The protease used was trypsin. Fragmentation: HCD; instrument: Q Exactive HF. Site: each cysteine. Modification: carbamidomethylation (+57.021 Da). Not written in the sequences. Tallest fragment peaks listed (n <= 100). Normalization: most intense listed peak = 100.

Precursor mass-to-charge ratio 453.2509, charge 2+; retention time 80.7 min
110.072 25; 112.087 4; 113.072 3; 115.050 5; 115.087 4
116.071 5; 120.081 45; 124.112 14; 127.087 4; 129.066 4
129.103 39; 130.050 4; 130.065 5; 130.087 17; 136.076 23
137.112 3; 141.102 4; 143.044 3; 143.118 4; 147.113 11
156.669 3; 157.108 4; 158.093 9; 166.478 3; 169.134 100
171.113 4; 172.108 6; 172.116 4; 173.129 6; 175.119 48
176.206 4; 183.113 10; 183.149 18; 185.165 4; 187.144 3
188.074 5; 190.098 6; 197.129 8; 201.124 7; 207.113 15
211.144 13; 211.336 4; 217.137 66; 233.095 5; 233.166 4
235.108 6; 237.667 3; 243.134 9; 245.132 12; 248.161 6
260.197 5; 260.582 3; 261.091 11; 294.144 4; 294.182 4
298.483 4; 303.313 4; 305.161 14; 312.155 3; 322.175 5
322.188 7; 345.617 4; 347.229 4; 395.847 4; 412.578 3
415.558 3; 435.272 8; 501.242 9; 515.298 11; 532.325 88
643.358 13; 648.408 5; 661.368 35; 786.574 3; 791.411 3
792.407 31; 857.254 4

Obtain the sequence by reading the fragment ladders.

The precursor at m/z 453.2509, charge 2+, has a neutral mass of 904.487 Da.

y ions, from the C-terminus, starting at water plus a proton (19.018):
y1 175.119: +156.101 = R
y2 322.188: +147.069 = F
y3 435.272: +113.084 = L/I
y4 532.325: +97.053 = P
y5 661.368: +129.043 = E
y6 792.407: +131.039 = M
Delta mass, final y ion to intact peptide (MH+): 113.09 = L/I

The peptide comes out as IMEPLFR, calculated mass 904.484 Da. The steps do not tell L from I, so the letters chosen there are not shown by the ladders.

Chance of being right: 0.99
Labelled peaks: R-17 immonium = 112.087, F immonium = 120.081, y1-18 = 157.108, y1-17 = 158.093, y1 = 175.119, int PL-28 = 183.149, int PL = 211.144, a2 = 217.137, int ME-28 = 233.095, b2 = 245.132, int ME = 261.091, y2-17 = 305.161, y2 = 322.188, y3 = 435.272, y4-17 = 515.298, y4 = 532.325, y5-18 = 643.358, y5 = 661.368, y6 = 792.407